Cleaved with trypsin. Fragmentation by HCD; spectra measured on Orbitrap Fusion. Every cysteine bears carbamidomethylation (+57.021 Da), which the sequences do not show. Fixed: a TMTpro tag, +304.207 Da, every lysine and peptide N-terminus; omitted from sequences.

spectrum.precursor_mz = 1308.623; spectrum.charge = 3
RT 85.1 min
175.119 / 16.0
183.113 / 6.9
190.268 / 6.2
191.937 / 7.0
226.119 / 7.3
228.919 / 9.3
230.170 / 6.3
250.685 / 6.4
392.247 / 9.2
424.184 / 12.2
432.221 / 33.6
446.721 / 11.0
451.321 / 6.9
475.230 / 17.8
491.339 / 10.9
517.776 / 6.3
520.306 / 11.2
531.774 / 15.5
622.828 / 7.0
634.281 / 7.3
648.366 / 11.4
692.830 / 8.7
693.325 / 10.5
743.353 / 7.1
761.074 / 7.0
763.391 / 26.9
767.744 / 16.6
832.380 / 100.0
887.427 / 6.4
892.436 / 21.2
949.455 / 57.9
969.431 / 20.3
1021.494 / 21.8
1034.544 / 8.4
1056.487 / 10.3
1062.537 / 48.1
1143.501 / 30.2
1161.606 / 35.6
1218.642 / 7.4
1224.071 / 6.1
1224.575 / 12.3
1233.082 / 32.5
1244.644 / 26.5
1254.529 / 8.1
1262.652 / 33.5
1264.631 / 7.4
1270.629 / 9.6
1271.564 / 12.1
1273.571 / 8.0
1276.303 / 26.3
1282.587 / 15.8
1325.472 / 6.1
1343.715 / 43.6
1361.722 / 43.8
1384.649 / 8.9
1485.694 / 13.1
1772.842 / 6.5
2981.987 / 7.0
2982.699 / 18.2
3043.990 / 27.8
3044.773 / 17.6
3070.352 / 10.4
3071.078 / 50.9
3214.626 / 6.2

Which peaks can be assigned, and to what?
[(175.119, "y1"), (226.119, "int PQ"), (392.247, "b1"), (432.221, "y3"), (520.306, "b2"), (634.281, "y5"), (648.366, "b3"), (692.830, "y12²⁺"), (743.353, "y13²⁺"), (763.391, "b4"), (832.380, "y7"), (892.436, "b5"), (949.455, "b6"), (969.431, "y8"), (1021.494, "y19²⁺"), (1034.544, "a7"), (1062.537, "b7"), (1143.501, "y10"), (1161.606, "b8"), (1233.082, "y23-H3PO4²⁺"), (1244.644, "b9-H2O"), (1254.529, "y11-NH3"), (1262.652, "b9"), (1271.564, "y11"), (1343.715, "b10-H2O"), (1361.722, "b10"), (1384.649, "y12"), (1485.694, "y13"), (1772.842, "y16")]

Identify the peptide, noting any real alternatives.
1. SQQDEGIVTVPQES(ph)PTASSLTLQSSHPTSDQER [0.98]

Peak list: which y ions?
y1, y3, y5, y7, y8, y10, y11, y12, y13, y16 and y19.